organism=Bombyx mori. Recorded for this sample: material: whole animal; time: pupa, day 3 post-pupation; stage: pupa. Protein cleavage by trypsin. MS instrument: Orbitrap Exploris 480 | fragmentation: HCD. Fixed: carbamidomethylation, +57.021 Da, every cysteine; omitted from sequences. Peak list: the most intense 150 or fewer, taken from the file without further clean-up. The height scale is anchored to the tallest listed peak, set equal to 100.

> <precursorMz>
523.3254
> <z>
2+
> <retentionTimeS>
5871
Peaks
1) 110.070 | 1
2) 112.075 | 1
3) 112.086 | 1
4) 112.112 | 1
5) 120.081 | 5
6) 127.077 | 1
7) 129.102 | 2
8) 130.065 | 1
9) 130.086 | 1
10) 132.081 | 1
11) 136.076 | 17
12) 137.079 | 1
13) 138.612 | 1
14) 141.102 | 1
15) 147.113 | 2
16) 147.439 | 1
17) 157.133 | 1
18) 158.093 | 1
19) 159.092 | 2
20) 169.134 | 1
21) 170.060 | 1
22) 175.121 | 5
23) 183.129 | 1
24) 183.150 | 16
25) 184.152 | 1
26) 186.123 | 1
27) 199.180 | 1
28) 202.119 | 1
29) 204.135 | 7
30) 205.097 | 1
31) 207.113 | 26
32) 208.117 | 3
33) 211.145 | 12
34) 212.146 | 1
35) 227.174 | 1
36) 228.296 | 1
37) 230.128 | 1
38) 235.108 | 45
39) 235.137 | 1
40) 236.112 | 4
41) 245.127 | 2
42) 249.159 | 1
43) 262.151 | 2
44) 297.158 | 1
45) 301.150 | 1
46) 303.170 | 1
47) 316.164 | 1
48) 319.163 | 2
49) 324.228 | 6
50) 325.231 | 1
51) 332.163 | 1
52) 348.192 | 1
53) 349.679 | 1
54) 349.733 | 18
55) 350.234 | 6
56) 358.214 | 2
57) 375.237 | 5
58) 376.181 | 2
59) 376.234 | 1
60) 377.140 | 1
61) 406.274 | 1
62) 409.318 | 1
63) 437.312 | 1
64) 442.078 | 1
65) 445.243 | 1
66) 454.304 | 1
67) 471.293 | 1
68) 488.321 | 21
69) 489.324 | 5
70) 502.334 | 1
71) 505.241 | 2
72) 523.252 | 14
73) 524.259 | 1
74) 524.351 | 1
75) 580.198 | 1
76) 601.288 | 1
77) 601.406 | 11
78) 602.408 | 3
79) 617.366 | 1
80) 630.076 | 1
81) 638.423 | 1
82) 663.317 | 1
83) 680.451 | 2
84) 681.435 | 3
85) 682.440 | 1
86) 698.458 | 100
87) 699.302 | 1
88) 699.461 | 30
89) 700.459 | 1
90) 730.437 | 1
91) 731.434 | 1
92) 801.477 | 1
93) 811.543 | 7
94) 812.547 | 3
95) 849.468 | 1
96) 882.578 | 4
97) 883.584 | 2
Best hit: YAIPIILSR
Assignment confidence: 99%
Modifications: none
Chemical formula: C50H84N12O12
Calculated monoisotopic mass: 1044.6332 Da
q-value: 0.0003
Observed mass: 1044.636 Da
Peak identities:
- 175.121: y1
- 262.151: y2
- 375.237: y3
- 488.321: y4
- 601.406: y5
- 698.458: y6
- 349.733: y6²⁺
- 811.543: y7
- 406.274: y7²⁺
- 882.578: y8
- 235.108: b2
- 348.192: b3
- 445.243: b4
- 158.093: y1-NH3
- 245.127: y2-NH3
- 471.293: y4-NH3
- 680.451: y6-H2O
- 681.435: y6-NH3
- 207.113: a2
- 183.150: int(IP-CO)
- 199.180: int(II-CO)
- 211.145: int(IP)
- 227.174: int(II)
- 324.228: int(IPI)
- 437.312: int(IPII)
- 112.086: imm. R-NH3
- 136.076: imm. Y
- 137.079: imm. Y+i
- 184.152: int(IP-CO)+i
- 208.117: a2+i
- 212.146: int(IP)+i
- 236.112: b2+i
- 325.231: int(IPI)+i
- 350.234: y6²⁺+i
- 489.324: y4+i
- 602.408: y5+i
- 682.440: y6-NH3+i
- 699.461: y6+i
- 700.459: y6+2i
- 812.547: y7+i
- 883.584: y8+i